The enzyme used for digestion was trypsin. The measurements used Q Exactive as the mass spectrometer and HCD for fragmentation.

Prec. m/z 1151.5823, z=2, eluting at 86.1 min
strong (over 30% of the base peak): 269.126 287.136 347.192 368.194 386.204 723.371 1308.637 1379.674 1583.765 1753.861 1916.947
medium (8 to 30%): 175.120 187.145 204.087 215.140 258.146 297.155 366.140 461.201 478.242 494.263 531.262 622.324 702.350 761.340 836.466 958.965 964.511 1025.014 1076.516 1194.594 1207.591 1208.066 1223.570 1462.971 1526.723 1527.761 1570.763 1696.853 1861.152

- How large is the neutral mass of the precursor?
  With 1.00728 as the proton mass, (m/z − 1.00728) × 2 = 2301.150 Da.

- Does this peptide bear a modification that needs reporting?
  No, there is none to report.

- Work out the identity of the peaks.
  347.192 = y3; 494.263 = y4; 622.324 = y5; 723.371 = y6; 836.466 = y7; 964.511 = y8; 1308.637 = y11; 1379.674 = y12; 1526.723 = y13; 1583.765 = y14; 1696.853 = y15; 1753.861 = y16; 1916.947 = y17; 958.965 = y17(2+); 287.136 = b3; 386.204 = b4; 258.146 = y2-18; 269.126 = b3-18; 368.194 = b4-18; 531.262 = b5-18; 702.350 = b7-17; 187.145 = int(LT-28); 215.140 = int(LT)

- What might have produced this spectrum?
  - ANTVYGLGFASEQQLTQFAEK	0.99

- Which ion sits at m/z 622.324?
  The peak at m/z 622.324 comes from y5, that is, the last 5 residues (QFAEK), charge 1+.